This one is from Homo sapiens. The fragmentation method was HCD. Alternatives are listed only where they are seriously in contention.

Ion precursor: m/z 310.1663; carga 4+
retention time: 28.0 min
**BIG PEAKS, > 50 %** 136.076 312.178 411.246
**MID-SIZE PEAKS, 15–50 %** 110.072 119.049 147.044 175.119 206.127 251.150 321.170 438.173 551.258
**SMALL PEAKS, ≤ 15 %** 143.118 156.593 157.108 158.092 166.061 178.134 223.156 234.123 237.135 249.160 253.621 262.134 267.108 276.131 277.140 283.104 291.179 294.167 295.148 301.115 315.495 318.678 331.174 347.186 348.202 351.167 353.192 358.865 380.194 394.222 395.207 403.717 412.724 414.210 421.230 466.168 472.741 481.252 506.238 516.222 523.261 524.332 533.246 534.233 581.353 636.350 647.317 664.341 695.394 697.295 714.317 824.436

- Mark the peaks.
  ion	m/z
y1 +R	175.119
y2 +H	312.178
y2^2	156.593
y3 +V	411.246
y3^2	206.127
y4 +I	524.332
y5 +G	581.353
y5^2	291.179
y6 +N	695.394
y6^2	348.202
y7 +E	824.436
y7^2	412.724
y8^2 +H	481.252
y8^3	321.170
y9^3 +L	358.865
b3 +YLH	414.210
b6 +ENG	714.317
y1-H2O	157.108
y1-NH3	158.092
y2-H2O	294.167
y2-NH3	295.148
y3-NH3	394.222
y7-H2O^2	403.717
y8-NH3^2	472.741
b6-NH3	697.295
b9-H2O^2	523.261
a2	249.160
int. LH-CO	223.156
int. VH	237.135
int. LH	251.150
int. HE	267.108
int. ENG-H2O	283.104
int. ENG	301.115
int. LHE	380.194
int. HENG	438.173
imm. H	110.072
imm. Y	136.076

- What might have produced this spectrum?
  1. YLHENGIVHR 99%